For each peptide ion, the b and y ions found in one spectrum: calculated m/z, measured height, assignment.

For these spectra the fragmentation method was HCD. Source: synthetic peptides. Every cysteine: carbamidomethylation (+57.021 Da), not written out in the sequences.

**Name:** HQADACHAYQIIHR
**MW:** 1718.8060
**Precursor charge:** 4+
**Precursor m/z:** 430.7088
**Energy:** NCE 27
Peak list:
> 156.593 7 [y2^2]
> 175.119 23 [y1]
> 213.135 10 [y3^2]
> 226.598 1 [b4^2]
> 262.117 2 [b5^2]
> 266.125 14 [b2]
> 269.677 4 [y4^2]
> 312.178 92 [y2]
> 333.706 2 [y5^2]
> 337.162 3 [b3]
> 346.526 4 [y8^3]
> 394.830 2 [b10^3]
> 399.870 2 [y9^3]
> 410.661 25 [b7^2]
> 415.238 5 [y6^2]
> 423.549 9 [y10^3]
> 425.262 91 [y3]
> 446.180 55 [b8^2]
> 450.756 9 [y7^2]
> 452.189 17 [b4]
> 485.570 4 [y12^3]
> 519.286 17 [y8^2]
> 523.226 10 [b5]
> 527.712 57 [b9^2]
> 538.346 28 [y4]
> 591.741 100 [b10^2]
> 599.301 3 [y9^2]
> 648.283 16 [b11^2]
> 666.405 6 [y5]
> 683.257 9 [b6]
> 692.333 3 [y11^2]
> 727.852 1 [y12^2]
> 820.315 1 [b7]
> 829.468 4 [y6]
> 891.353 2 [b8]
> 900.505 2 [y7]
> 1054.416 1 [b9]
END

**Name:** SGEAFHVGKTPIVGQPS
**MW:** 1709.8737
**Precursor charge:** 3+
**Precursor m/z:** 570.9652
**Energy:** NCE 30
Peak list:
> 106.050 3 [y1]
> 145.061 5 [b2]
> 203.103 100 [y2]
> 274.103 5 [b3]
> 345.140 4 [b4]
> 492.209 1 [b5]
> 492.280 5 [y10^2]
> 507.754 3 [b10^2]
> 556.280 2 [b11^2]
> 612.822 4 [b12^2]
> 629.268 8 [b6]
> 662.356 4 [b13^2]
> 683.878 2 [y13^2]
> 690.867 2 [b14^2]
> 697.388 2 [y7]
> 728.336 8 [b7]
> 754.896 10 [b15^2]
> 785.358 2 [b8]
> 913.453 2 [b9]
> 1014.500 2 [b10]
END

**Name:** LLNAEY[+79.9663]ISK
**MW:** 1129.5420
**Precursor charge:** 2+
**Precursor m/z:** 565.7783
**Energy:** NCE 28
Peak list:
> 147.113 4 [y1]
> 227.175 27 [b2]
> 234.145 4 [y2]
> 341.218 8 [b3]
> 347.229 4 [y3]
> 412.255 2 [b4]
> 452.694 5 [y7^2]
> 509.236 6 [y8^2]
> 590.259 13 [y4]
> 719.301 19 [y5]
> 784.328 1 [b6]
> 790.338 33 [y6]
> 904.381 100 [y7]
> 984.444 1 [b8]
> 1017.465 13 [y8]
END

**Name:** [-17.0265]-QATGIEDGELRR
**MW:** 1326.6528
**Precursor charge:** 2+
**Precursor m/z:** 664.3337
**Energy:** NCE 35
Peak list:
> 175.119 48 [y1]
> 284.124 11 [b3]
> 341.146 52 [b4]
> 373.201 100 [y6^2]
> 437.723 11 [y7^2]
> 444.304 15 [y3]
> 454.230 19 [b5]
> 494.265 4 [y8^2]
> 522.775 7 [y9^2]
> 573.299 11 [y10^2]
> 583.272 4 [b6]
> 630.368 30 [y5]
> 745.395 19 [y6]
> 874.438 7 [y7]
> 1153.548 7 [b11]
END

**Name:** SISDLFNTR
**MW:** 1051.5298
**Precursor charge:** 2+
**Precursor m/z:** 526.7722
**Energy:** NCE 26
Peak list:
> 175.119 2 [y1]
> 201.123 46 [b2]
> 276.167 2 [y2]
> 288.155 7 [b3]
> 325.685 2 [y5^2]
> 390.210 10 [y3]
> 403.182 7 [b4]
> 426.714 5 [y7^2]
> 483.256 2 [y8^2]
> 516.266 2 [b5]
> 537.278 25 [y4]
> 650.362 13 [y5]
> 765.389 12 [y6]
> 852.421 100 [y7]
END

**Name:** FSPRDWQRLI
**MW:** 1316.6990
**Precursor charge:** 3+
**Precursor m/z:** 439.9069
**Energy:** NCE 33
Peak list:
> 132.102 3 [y1]
> 235.108 6 [b2]
> 245.186 2 [y2]
> 401.287 3 [y3]
> 493.780 4 [y7^2]
> 529.346 3 [y4]
> 537.267 1 [b8^2]
> 542.307 100 [y8^2]
> 585.823 58 [y9^2]
> 715.425 8 [y5]
> 830.452 7 [y6]
END